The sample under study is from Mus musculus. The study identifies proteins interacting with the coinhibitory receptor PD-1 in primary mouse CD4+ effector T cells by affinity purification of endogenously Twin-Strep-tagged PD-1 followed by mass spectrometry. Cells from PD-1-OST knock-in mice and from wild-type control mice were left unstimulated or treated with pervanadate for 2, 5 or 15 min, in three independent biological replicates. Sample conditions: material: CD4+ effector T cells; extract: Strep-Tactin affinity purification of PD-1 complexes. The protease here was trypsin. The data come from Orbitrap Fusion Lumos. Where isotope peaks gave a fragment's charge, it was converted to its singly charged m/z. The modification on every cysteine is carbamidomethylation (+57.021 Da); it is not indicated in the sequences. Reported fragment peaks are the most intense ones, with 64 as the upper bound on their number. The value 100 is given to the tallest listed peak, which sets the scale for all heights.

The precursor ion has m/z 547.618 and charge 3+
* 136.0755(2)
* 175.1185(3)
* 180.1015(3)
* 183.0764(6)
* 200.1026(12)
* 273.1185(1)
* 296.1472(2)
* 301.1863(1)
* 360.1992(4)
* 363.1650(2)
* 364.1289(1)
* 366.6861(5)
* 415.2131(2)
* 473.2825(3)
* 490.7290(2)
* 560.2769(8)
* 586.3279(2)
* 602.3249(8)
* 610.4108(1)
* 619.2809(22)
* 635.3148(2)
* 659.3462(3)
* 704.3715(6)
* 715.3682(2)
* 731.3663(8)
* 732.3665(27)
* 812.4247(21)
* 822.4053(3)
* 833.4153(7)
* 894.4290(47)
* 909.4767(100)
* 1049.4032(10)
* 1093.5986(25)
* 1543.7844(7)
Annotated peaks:
175.12 → y1
586.33 → y5
715.37 → y6
812.42 → y7
909.48 → y8
1543.78 → y14
619.28 → b6
732.37 → b7
366.69 → b7++
415.21 → b8++
704.37 → a7
635.31 → int. PAESHL
Sequence: PPAESHLPPESQPVR
Estimated confidence: 0.99
Modified residues: none | Elemental formula: C72H113N21O23 | Bonds covered: 7 of 14 | Neutral mass: 1639.832 Da | Termini: one end was not made by the enzyme